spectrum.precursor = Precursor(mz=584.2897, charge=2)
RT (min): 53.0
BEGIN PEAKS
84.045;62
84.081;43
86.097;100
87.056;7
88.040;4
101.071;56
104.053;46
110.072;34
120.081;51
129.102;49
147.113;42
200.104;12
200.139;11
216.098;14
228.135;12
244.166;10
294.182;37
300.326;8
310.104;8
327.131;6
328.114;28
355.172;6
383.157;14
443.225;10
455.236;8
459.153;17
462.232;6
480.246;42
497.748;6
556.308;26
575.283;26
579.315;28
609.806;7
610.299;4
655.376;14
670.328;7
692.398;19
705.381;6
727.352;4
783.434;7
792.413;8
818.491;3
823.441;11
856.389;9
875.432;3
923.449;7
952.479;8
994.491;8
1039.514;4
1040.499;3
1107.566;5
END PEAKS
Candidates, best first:
1. QSEMLVGEFK, high, 99%
PTMs: none | Calculated monoisotopic mass: 1166.5642 Da | Error: +0.6 ppm | Backbone bonds with an ion: 8 of 9 | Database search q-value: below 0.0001 | Protein match: Uveal autoantigen with coiled-coil domains and ankyrin repeats (Uaca, Q8CGB3) | Position in protein: 574-583 | Taxon: Mus musculus | Measured neutral mass: 1166.565 Da | Order not shown by the fragments: G7-E8
Identified fragments: imm(L/I) = 86.10 | imm(E-18) = 84.05 | a_1 = 101.07 | imm(F) = 120.08 | y_1-18 = 129.10 | imm(M) = 104.05 | imm(K-17) = 84.08 | y_1 = 147.11 | y_4 = 480.25 | y_2 = 294.18 | b_3-17 = 328.11 | y_5 = 579.32 | precursor-18^2 = 575.28 | y_6 = 692.40 | b_4-17 = 459.15 | b_2 = 216.10 | y_7 = 823.44 | b_8-18 = 856.39 | y_8 = 952.48 | b_6-18 = 670.33 | b_3-18 = 327.13 | y_4-18 = 462.23 | y_9 = 1039.51 | b_7-18 = 727.35

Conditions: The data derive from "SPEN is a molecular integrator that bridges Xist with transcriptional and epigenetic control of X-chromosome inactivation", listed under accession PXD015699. Sample from Mus musculus. Conditions of this sample: material: nuclear extract; extract: GFP-trap immunoprecipitate. Digestion of the proteins employed trypsin. Instrument: Q Exactive HF-X (fragmentation by HCD).